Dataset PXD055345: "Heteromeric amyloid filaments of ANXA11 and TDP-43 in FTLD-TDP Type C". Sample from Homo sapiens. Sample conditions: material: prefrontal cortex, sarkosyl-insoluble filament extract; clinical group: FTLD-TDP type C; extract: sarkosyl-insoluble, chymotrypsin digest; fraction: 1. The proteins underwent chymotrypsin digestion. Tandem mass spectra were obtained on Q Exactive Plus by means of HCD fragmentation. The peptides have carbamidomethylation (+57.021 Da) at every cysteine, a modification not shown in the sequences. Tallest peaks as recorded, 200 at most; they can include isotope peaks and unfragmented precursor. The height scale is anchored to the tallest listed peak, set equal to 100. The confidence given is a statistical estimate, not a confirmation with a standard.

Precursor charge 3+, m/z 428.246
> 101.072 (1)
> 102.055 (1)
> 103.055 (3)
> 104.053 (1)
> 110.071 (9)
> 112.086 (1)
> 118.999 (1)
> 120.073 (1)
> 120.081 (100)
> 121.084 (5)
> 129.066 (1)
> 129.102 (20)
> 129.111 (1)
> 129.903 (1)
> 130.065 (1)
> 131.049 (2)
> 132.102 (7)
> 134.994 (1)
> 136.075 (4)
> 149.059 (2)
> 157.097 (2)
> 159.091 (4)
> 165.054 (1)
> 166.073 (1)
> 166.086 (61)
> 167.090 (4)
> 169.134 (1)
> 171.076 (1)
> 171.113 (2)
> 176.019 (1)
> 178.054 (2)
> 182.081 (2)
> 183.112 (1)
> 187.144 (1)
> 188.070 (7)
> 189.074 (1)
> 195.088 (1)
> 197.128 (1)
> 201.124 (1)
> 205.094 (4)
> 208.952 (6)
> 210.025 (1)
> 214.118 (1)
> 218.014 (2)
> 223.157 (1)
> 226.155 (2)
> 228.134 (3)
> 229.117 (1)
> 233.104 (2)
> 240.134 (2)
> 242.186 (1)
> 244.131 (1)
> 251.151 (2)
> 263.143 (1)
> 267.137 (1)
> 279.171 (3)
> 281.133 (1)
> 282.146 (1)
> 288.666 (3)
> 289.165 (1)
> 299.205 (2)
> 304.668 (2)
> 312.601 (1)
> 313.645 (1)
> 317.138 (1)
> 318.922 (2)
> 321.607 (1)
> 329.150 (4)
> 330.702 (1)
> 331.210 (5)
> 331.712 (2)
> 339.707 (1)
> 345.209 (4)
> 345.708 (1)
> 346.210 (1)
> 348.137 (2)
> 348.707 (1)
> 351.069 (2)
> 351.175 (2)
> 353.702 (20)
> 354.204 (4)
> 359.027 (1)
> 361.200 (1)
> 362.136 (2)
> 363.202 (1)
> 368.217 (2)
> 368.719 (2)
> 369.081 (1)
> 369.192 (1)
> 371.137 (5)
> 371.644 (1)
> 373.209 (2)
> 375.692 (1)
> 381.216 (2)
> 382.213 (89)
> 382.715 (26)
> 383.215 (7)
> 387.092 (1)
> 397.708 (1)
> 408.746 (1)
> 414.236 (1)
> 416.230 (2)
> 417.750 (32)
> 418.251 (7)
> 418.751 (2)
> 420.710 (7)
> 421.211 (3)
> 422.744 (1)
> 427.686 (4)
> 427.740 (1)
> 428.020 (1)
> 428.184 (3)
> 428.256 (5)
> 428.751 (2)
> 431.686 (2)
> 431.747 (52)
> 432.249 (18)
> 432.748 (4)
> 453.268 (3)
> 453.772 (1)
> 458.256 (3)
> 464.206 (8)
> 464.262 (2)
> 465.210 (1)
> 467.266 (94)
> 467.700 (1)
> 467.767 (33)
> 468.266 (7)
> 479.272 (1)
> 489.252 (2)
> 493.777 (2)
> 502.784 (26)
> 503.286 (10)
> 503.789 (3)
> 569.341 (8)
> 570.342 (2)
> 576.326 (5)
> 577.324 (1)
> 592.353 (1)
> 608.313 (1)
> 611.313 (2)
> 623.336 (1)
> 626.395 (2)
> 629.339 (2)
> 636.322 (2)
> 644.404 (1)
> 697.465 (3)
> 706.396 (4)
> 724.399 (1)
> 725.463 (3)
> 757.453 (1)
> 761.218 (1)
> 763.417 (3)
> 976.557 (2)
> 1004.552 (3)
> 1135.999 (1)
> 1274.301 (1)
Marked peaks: 102.06 Imm-E, 110.07 Imm-H, 112.09 Imm-R-NH3, 120.08 b2-NH3²⁺, 129.10 internal GV-CO, 129.11 a1, 157.10 internal GV, 166.09 y1, 167.09 y1 M+1, 171.11 internal VA, 195.09 internal HG, 228.13 internal GVA, 279.17 y2, 353.70 b6²⁺, 354.20 b6²⁺ M+1, 373.21 b7-H2O²⁺, 382.21 b7²⁺, 382.72 b7²⁺ M+1, 383.22 b7²⁺ M+2, 422.74 b8-H2O²⁺, 431.75 b8²⁺, 432.25 b8²⁺ M+1, 432.75 b8²⁺ M+2, 458.26 b9-H2O²⁺, 467.27 b9²⁺, 467.77 b9²⁺ M+1, 468.27 b9²⁺ M+2, 493.78 b10-H2O²⁺, 502.78 b10²⁺, 503.29 b10²⁺ M+1, 503.79 b10²⁺ M+2, 569.34 b5, 570.34 b5 M+1, 706.40 b6, 763.42 b7, 1004.55 b10
Rank 1: RVLAEHGVAALF, secure
Modifications: none
Molecular formula: C59H95N17O15
Theoretical neutral mass: 1281.7194 Da
Explained intensity: 70%
Cleavages seen: 7 of 11
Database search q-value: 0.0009
Taxon: Homo sapiens
Observed mass: 1281.716 Da